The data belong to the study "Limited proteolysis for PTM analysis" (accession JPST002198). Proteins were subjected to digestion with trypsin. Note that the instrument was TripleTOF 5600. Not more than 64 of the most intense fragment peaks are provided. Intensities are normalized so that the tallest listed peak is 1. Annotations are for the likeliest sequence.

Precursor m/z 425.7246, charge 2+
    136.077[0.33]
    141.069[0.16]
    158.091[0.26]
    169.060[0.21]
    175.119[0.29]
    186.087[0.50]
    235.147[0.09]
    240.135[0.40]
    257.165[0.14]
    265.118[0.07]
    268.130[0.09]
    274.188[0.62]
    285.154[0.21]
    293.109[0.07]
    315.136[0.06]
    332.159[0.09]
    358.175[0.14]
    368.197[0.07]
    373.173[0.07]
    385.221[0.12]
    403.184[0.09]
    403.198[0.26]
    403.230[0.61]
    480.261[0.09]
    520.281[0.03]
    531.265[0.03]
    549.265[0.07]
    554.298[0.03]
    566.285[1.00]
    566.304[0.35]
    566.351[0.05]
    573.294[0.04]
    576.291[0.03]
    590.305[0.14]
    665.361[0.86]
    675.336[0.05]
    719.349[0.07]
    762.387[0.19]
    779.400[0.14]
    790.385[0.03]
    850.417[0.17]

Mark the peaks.
175.119 y1 +R, 274.188 y2 +V, 403.230 y3 +E, 566.285 y4 +Y, 665.361 y5 +V, 779.400 y6 +N, 186.087 b2 +AN, 285.154 b3 +V, 385.221 y3-18, 549.265 y4-17, 762.387 y6-17, 169.060 b2-17, 268.130 b3-17, 158.091 a2, 257.165 a3, 136.077 imm. Y

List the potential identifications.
{"ANVYEVR": "99%"}

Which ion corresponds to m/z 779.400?
Ion: y6. m/z: 779.400. Corresponds to the last 6 residues (NVYEVR), charge 1+.

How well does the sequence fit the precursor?
Taking 425.7245 as the calculated m/z, the error equals +0.2 ppm.

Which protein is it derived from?
5-methyltetrahydropteroyltriglutamate--homocysteine methyltransferase (metE, Q8X8L5, Escherichia coli), residues 407 to 413.

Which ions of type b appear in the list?
b2 and b3.